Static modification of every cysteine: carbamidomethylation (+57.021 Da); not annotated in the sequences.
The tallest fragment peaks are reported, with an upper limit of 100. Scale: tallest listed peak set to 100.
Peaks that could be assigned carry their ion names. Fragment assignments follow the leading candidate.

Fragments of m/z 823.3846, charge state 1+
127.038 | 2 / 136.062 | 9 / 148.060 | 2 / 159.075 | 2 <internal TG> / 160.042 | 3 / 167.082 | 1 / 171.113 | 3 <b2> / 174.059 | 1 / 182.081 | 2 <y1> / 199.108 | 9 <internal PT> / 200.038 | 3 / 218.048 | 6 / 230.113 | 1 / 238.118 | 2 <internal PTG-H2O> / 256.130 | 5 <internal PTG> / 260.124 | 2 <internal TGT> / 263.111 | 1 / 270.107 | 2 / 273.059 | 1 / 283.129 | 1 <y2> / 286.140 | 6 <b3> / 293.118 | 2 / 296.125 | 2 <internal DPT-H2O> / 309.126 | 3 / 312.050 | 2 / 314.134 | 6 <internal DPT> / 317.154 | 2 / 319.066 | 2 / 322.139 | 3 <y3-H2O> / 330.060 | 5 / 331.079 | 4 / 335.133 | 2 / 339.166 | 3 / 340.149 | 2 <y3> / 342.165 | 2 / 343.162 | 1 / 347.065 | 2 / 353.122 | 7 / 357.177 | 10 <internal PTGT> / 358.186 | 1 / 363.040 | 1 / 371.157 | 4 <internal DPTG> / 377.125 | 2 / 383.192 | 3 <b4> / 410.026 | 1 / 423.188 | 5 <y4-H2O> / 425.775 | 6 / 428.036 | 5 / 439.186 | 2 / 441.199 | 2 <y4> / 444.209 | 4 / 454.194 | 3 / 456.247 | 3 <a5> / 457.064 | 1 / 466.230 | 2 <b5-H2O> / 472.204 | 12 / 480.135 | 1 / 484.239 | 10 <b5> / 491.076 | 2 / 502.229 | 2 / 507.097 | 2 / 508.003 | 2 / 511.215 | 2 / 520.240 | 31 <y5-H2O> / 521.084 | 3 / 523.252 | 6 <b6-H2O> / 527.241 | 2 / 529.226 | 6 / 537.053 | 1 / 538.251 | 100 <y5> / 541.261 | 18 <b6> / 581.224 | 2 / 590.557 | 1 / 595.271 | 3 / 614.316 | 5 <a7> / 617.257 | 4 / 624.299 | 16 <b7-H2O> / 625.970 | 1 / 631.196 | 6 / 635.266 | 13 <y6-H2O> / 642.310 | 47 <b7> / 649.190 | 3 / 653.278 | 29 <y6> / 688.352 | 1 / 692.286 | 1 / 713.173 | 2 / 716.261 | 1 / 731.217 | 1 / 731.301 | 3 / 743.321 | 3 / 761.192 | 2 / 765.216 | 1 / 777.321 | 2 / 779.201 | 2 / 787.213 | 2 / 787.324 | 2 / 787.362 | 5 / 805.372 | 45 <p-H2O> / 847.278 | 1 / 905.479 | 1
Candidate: GIDPTGTY
Confidence: 99%
Chemical formula: C36H54N8O14
Matched intensity: 68%
Cleavages seen: 6 of 7
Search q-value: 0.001

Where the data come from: Sampled organism(s): Homo sapiens. Conditions of this sample: strain: A375; material: melanoma cells; genotype: wild type; extract: MHC class I immunopeptides (mild acid elution); method: Orbitrap Astral, data dependent acquisition. The spectra come from peptides that were not subjected to protease digestion. Fragmentation by HCD.